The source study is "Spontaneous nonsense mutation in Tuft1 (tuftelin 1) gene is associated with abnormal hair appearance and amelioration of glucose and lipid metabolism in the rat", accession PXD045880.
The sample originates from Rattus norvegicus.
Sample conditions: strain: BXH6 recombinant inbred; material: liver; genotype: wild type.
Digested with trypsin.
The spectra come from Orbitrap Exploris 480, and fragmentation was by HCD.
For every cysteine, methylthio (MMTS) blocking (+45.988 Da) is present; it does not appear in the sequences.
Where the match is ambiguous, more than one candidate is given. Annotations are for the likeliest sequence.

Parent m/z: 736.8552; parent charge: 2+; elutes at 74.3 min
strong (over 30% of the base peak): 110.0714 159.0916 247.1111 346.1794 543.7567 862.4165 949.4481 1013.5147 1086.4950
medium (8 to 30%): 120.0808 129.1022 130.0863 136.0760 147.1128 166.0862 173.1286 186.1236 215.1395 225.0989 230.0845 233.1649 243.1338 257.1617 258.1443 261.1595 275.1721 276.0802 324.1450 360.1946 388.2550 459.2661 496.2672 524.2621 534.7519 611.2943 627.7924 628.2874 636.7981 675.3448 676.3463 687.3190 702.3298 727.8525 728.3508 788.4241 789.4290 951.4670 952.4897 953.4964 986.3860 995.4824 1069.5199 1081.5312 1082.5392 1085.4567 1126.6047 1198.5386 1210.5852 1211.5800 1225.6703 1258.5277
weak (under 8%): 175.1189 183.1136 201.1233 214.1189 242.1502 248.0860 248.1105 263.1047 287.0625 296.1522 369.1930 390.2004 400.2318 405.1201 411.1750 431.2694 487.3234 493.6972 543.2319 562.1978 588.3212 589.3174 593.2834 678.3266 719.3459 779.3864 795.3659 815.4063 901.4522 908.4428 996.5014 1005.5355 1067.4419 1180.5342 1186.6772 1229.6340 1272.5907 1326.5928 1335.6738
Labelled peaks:
y1 +K 147.1128
y2 +Q 275.1721
y3 +L 388.2550
y4 +V 487.3234
y7 +PCE 862.4165
y8 +S 949.4481
y9(2+) +H 543.7567
y10 +W 1272.5907
y10(2+) 636.7981
y11(2+) +T 687.3190
b2 +VT 201.1233
b4 +WH 524.2621
b5 +S 611.2943
b8 +PCE 986.3860
b8(2+) 493.6972
b9 +V 1085.4567
b9(2+) 543.2319
b10 +L 1198.5386
b11 +Q 1326.5928
y1-H2O 129.1022
y1-NH3 130.0863
y2-H2O 257.1617
y2-NH3 258.1443
y9-H2O(2+) 534.7519
y10-H2O(2+) 627.7924
y10-NH3(2+) 628.2874
b2-H2O 183.1136
b3-H2O 369.1930
b5-H2O 593.2834
b9-H2O 1067.4419
b10-H2O 1180.5342
a2 173.1286
a4 496.2672
precursor-H2O(2+) 727.8525
internal HS 225.0989
internal LQ 242.1502
internal WH-CO 296.1522
internal WH 324.1450
internal WHS 411.1750
imm(H) 110.0714
imm(W) 159.0916
precursor-H2O(2+) M+1 728.3508
Peptide call: VTWHSPCEVLQK
Confidence: 99%
Modifications: only the fixed ones | Theoretical neutral mass: 1471.6952 Da | Bond coverage: 9 of 11 | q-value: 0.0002 | Measured neutral mass: 1471.696 Da
Likely co-fragmented peptide: FLEEYLSSTPQR, 2+, precursor 735.37. Ions: y1 175.1189, b2 261.1595, b3 390.2004, y3 400.2318, y6 675.3448, y7 788.4241